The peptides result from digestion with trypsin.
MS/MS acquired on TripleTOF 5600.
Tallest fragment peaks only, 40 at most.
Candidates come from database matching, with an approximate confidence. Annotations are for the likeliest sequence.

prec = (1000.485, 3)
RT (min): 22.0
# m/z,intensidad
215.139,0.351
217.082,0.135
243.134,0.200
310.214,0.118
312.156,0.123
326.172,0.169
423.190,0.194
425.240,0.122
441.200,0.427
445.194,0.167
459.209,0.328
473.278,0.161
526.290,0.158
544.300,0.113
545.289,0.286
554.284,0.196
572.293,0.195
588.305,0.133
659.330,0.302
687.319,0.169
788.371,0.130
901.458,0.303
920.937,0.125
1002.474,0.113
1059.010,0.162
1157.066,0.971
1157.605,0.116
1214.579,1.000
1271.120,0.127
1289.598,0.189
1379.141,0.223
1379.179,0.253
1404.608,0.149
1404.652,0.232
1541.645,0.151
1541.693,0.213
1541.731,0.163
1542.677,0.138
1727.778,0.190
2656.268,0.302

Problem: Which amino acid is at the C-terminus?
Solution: Arginine, symbol R.

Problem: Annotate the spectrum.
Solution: {"545.29": "y4", "659.33": "y5 +N", "788.37": "y6 +E", "901.46": "y7 +L", "1289.60": "y10 +C[Carbamidomethyl]LD", "1404.61": "y11 +D", "1541.69": "y12 +H", "1727.78": "y13 +W", "920.94": "y14^2 +I", "1002.47": "y15^2 +Y", "1059.01": "y16^2 +L", "1157.07": "y18^2 +PV", "1214.58": "y19^2 +D", "1271.12": "y20^2 +I", "2656.27": "y21 +D", "1379.14": "y22^2 +T", "243.13": "b2 +EL", "459.21": "b4 +TD", "572.29": "b5 +I", "687.32": "b6 +D", "326.17": "b3-H2O", "441.20": "b4-H2O", "554.28": "b5-H2O", "1404.65": "b23-NH3^2", "215.14": "a2", "544.30": "a5", "217.08": "internal-TD", "310.21": "internal-PVL", "312.16": "internal-DPV", "425.24": "internal-IDPV", "445.19": "internal-TDID", "473.28": "internal-PVLY"}

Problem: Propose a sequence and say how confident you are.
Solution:
* ELTDIDPVLYIWHDC[Carbamidomethyl]LDLENPC[Carbamidomethyl]LR, 99%